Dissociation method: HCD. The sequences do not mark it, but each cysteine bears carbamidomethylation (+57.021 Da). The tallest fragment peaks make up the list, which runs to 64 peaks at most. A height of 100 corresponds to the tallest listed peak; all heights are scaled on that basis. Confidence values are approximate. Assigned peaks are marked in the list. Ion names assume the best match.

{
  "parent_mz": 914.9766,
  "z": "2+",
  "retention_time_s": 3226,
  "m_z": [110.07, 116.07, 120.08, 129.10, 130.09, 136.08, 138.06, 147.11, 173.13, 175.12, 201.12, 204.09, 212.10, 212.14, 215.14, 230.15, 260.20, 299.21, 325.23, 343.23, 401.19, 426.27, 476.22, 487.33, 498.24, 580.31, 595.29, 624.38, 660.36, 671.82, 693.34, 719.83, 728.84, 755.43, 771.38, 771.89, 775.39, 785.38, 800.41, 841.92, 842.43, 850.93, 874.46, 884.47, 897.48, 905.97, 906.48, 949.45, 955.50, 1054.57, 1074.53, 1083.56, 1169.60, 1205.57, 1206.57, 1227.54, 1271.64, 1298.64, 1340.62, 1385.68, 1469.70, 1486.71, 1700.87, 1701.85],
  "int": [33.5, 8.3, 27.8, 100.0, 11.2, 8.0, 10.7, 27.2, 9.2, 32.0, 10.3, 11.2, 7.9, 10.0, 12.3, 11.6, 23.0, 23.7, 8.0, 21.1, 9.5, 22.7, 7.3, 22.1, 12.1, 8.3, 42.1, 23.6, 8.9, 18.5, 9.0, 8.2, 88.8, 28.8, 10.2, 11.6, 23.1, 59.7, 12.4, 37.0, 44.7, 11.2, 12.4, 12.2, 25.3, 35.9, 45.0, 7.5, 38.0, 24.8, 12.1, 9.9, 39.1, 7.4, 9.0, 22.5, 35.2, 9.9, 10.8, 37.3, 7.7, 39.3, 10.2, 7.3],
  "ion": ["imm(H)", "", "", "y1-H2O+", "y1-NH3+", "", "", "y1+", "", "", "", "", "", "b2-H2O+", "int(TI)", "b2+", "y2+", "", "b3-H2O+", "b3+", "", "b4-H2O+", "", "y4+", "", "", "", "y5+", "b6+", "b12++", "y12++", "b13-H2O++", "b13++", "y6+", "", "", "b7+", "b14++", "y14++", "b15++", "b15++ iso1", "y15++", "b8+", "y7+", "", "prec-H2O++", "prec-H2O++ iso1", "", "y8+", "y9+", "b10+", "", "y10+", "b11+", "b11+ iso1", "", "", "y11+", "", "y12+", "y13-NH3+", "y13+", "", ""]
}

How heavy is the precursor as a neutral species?
Computed: 1827.939 Da. Method: (m/z − 1.00728) × 2.

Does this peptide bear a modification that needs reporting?
The answer is no.

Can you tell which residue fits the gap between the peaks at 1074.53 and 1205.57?
Here the gap is 131.04, a match for methionine (M) with its residue mass of 131.04.

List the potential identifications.
KTITSEDVAEMHNILK (0.99)

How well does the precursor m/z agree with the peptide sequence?
By calculation the m/z is 914.9773, which means an error of -0.8 ppm.